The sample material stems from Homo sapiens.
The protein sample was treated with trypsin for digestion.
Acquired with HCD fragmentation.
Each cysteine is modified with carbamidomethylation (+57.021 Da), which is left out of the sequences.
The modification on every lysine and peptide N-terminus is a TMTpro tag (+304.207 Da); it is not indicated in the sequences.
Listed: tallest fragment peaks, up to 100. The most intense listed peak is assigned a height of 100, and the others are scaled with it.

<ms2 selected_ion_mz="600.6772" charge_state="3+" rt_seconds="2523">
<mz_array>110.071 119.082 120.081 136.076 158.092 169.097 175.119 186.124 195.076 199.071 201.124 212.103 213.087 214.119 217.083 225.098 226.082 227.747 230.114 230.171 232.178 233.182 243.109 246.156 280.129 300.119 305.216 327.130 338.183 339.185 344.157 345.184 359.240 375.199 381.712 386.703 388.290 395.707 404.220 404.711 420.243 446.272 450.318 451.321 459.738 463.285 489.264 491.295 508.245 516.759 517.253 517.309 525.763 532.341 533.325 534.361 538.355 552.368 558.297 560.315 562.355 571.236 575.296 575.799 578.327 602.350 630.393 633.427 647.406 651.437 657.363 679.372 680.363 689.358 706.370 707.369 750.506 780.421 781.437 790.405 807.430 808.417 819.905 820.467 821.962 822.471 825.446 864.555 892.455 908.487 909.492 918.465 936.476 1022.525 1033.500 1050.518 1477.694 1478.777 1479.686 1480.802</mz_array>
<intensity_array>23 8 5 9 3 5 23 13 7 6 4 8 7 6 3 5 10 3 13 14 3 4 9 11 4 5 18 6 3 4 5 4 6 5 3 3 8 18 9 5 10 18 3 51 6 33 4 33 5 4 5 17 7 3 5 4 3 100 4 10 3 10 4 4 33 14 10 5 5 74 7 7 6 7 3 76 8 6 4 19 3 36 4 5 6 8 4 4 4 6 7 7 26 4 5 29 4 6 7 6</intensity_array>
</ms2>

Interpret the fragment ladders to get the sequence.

The neutral mass calculated from the precursor m/z 600.6772 and charge 3+ is 1799.010 Da.

We read the y series from the C-terminus, starting from water plus a proton (19.018):
y1 451.321: +432.303 = K(+304.21)
y2 552.368: +101.047 = T
y3 651.437: +99.069 = V
y4 750.506: +99.069 = V
y5 864.555: +114.049 = N
Step from the final y ion to the whole peptide (MH+): 935.46 = a gap that this step does not resolve

The b ions, taken from the N-terminus, build up from a proton (1.007):
b1 491.295: +490.288 = W with the terminal +304.21
b2 578.327: +87.032 = S
b3 707.369: +129.042 = E
b4 808.417: +101.048 = T
b5 936.476: +128.059 = Q
b6 1050.518: +114.042 = N

This spectrum was matched to WSETQNVVTK, which has a computed mass of 1799.007 Da.

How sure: 99%
Fragment ions:
  186.124 int(NV-CO)
  199.071 int(SE-H2O)
  201.124 int(VT)
  212.103 int(TQ-H2O)
  214.119 int(NV)
  217.083 int(SE)
  230.114 int(TQ)
  243.109 int(QN)
  305.216 cleaved tag
  344.157 int(TQN)
  451.321 y1
  491.295 b1
  534.361 y2-H2O
  552.368 y2
  560.315 b2-H2O
  578.327 b2
  633.427 y3-H2O
  651.437 y3
  679.372 a3
  689.358 b3-H2O
  707.369 b3
  750.506 y4
  780.421 a4
  790.405 b4-H2O
  808.417 b4
  864.555 y5
  908.487 a5
  918.465 b5-H2O
  936.476 b5
  1022.525 a6
  1033.500 b6-NH3
  1050.518 b6